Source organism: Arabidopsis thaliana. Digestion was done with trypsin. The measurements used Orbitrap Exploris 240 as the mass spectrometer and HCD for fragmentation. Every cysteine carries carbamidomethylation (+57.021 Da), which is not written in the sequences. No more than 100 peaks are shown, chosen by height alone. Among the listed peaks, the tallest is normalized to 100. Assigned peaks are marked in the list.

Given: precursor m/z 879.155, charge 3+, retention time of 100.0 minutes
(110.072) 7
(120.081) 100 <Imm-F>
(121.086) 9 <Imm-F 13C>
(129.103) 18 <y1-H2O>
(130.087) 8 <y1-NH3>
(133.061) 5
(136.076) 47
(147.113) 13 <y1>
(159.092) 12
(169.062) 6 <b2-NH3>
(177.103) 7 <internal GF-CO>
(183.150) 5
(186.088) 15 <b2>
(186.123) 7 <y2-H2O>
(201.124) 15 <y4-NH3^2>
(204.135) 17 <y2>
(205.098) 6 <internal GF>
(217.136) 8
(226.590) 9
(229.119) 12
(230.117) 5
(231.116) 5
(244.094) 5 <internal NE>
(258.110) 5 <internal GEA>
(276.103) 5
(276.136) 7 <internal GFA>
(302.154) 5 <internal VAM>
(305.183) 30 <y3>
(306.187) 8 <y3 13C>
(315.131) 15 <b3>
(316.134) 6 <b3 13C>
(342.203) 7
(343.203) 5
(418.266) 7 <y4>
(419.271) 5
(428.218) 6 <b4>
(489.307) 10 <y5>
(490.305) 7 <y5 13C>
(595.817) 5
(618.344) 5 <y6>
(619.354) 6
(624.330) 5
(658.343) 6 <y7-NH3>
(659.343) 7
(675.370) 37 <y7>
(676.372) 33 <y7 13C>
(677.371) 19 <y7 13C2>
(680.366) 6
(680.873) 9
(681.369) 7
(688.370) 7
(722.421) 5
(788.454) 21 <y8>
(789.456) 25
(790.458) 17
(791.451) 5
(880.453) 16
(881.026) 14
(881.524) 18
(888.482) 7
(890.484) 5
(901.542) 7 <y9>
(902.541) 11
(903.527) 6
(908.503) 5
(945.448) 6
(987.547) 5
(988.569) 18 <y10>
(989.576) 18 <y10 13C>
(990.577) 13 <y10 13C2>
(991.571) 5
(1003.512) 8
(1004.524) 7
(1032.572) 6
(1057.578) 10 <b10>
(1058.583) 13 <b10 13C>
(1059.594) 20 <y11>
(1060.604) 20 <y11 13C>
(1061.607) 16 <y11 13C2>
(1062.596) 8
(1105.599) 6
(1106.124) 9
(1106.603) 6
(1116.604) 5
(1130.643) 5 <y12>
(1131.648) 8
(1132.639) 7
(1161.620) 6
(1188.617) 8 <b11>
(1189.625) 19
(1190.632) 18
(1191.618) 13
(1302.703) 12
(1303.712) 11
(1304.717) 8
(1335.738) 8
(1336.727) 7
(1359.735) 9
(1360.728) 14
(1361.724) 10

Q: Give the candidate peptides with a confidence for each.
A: ANELFVGRVAMIGFAASLLGEALTGK
Confidence in the match: very high